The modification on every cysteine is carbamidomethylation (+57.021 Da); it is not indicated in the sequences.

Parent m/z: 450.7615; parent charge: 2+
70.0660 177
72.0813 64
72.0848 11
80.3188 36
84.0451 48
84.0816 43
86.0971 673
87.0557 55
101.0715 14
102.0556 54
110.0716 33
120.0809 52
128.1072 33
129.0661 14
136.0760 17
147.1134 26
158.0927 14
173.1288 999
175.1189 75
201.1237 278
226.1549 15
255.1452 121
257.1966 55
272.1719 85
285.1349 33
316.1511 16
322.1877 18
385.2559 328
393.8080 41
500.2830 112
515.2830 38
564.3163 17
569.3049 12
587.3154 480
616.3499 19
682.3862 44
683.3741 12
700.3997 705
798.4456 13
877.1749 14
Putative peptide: SILSDLPR (prob. 99%)
Modifications: none; Formula: C39H69N11O13; Calculated mass: 899.5076 Da; Precursor mass error: +0.9 ppm; Bond coverage: 6 of 7; Protein: Proline--tRNA ligase (A0A3Q0KMZ1); Location: 235-242; Organism: Schistosoma mansoni; Measured neutral mass: 899.508 Da
Ions assigned: 173.1288 a2, 700.3997 y6, 86.0971 imm. L/I, 587.3154 y5, 385.2559 y3, 201.1237 b2, 70.0660 imm. P, 255.1452 y2-17, 500.2830 y4, 272.1719 y2, 175.1189 y1, 682.3862 y6-18, 316.1511 LSD internal, 158.0927 y1-17, 683.3741 y6-17, 569.3049 y5-18

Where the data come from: This one is from Schistosoma mansoni. Conditions of this sample: material: esophageal fragment; time: adult, 45 days after mouse infection. Protein cleavage by trypsin.